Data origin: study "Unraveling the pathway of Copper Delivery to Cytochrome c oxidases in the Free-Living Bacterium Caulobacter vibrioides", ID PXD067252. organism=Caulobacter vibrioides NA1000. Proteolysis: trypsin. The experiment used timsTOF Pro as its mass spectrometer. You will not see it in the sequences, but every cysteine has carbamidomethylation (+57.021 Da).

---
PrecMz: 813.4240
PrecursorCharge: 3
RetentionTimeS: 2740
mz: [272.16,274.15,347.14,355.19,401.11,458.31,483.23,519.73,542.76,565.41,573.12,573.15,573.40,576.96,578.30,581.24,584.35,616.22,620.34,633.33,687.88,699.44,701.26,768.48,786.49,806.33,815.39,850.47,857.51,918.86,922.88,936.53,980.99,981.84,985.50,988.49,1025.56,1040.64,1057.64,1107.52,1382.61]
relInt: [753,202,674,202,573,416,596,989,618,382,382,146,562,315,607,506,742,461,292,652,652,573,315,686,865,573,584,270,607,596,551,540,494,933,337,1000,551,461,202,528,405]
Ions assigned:
  458.31 y(4)
  768.48 y(8)-18
  786.49 y(8)
  857.51 y(9)
  1057.64 y(11)
Peptide: FGADKIETGGEFESIASGLALIGR (confidence 0.60) / something unlisted (confidence 0.40)
Neutral mass: 2437.250 Da